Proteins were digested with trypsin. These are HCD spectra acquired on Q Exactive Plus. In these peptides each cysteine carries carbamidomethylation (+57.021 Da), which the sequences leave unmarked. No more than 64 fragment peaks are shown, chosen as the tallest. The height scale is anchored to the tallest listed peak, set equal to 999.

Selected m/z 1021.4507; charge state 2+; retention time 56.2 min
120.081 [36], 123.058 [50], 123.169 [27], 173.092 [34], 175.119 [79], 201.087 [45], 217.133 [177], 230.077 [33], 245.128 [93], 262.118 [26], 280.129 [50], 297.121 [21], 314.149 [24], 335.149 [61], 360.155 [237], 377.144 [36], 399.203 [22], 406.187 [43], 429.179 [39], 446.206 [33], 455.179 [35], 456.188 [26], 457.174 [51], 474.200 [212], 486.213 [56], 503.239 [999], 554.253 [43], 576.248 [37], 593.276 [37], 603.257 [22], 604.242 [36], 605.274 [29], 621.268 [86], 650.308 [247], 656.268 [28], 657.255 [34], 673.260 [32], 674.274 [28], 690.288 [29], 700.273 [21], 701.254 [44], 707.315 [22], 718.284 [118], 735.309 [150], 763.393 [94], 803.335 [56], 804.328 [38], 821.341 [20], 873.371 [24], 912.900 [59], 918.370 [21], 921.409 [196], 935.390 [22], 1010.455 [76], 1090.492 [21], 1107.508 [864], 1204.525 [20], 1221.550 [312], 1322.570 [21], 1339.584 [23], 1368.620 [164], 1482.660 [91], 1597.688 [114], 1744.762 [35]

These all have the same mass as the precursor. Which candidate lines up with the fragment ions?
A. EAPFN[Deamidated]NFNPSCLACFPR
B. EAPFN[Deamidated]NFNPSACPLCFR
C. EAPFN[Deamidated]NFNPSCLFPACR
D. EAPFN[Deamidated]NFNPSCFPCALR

Option C. Count of matched b and y ions: 16 for A, 14 for B, 19 for C and 15 for D.

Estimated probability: 99%
Interpreted peaks:
- 120.081: immonium F
- 173.092: a2
- 175.119: y1
- 201.087: b2
- 217.133: PF-CO internal
- 230.077: N[Deamidated]N internal
- 245.128: PF internal
- 262.118: NF internal
- 280.129: b3-H2O
- 335.149: y2
- 360.155: PFN[Deamidated] internal
- 377.144: FN[Deamidated]N internal
- 406.187: y3
- 446.206: FNPS internal
- 474.200: PFN[Deamidated]N internal
- 486.213: y4-NH3
- 503.239: y4
- 554.253: y9²⁺
- 605.274: PSCLF internal
- 621.268: PFN[Deamidated]NF internal
- 650.308: y5
- 656.268: b6-H2O
- 657.255: b6-NH3
- 674.274: b6
- 735.309: PFN[Deamidated]NFN internal
- 763.393: y6
- 803.335: b7-H2O
- 804.328: b7-NH3
- 821.341: b7
- 912.900: y15-NH3²⁺
- 918.370: b8-NH3
- 921.409: y15²⁺
- 935.390: b8
- 1010.455: y8
- 1107.508: y9
- 1204.525: y10-NH3
- 1221.550: y10
- 1368.620: y11
- 1482.660: y12
- 1597.688: y13
- 1744.762: y14